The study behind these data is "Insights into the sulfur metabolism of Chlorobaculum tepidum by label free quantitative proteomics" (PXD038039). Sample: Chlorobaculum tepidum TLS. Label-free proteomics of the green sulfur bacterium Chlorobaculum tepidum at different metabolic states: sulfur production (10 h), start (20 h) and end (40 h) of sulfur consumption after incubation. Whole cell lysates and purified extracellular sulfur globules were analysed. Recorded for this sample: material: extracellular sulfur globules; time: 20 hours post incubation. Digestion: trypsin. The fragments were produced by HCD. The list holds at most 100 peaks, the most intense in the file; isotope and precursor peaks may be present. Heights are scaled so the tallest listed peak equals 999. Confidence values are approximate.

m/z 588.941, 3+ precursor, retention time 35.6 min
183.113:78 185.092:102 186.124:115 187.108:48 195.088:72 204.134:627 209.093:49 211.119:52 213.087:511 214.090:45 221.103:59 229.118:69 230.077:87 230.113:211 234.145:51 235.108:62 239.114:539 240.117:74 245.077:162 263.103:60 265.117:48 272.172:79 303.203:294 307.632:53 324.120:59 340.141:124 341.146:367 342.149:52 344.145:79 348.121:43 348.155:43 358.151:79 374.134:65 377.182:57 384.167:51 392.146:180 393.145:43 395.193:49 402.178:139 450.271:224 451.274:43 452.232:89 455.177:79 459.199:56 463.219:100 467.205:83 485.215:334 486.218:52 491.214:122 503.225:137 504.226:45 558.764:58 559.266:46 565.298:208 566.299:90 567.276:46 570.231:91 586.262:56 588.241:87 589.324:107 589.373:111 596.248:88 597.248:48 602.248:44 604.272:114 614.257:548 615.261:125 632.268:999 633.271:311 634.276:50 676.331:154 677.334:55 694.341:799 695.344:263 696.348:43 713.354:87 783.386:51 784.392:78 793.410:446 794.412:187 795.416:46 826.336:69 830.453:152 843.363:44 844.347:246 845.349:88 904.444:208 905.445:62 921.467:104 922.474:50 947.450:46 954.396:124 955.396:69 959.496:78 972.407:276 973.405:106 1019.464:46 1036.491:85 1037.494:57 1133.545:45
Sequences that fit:
  HTYTEPDQVEDFVGK | secure
Formula: C78H113N19O28 | Theoretical neutral mass: 1763.8002 Da | Matched intensity: 81% | Bonds covered: 12 of 14 | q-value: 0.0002 | Taxon: Chlorobaculum tepidum | Neutral mass: 1763.801 Da
Ion assignments:
internal PD-CO 185.092
y2-H2O 186.124
y2-NH3 187.108
y2 204.134
a2 211.119
internal PD 213.087
internal PD isotope 214.090
b2-H2O 221.103
internal VE 229.118
internal DF-CO 235.108
b2 239.114
b2 isotope 240.117
internal ED 245.077
internal DF 263.103
internal TY 265.117
y3 303.203
b5-H2O^2 307.632
internal PDQ 341.146
internal PDQ isotope 342.149
internal VED 344.145
internal EDF-H2O 374.134
b3-H2O 384.167
internal EDF 392.146
internal EDF isotope 393.145
b3 402.178
y4 450.271
y4 isotope 451.274
y8-H2O^2 452.232
b4-H2O 485.215
b4-H2O isotope 486.218
internal YTEP 491.214
b4 503.225
b4 isotope 504.226
y10-NH3^2 558.764
y10-NH3^2 isotope 559.266
y5 565.298
y5 isotope 566.299
y10^2 567.276
a5 604.272
b5-H2O 614.257
b5-H2O isotope 615.261
b5 632.268
b5 isotope 633.271
b5 2nd isotope 634.276
y6-H2O 676.331
y6-H2O isotope 677.334
y6 694.341
y6 isotope 695.344
y6 2nd isotope 696.348
y7 793.410
y7 isotope 794.412
y7 2nd isotope 795.416
b7-H2O 826.336
b7 844.347
b7 isotope 845.349
y8-NH3 904.444
y8-NH3 isotope 905.445
y8 921.467
y8 isotope 922.474
b8-H2O 954.396
b8-H2O isotope 955.396
b8 972.407
b8 isotope 973.405
y9-NH3 1019.464
y9 1036.491
y9 isotope 1037.494
y10 1133.545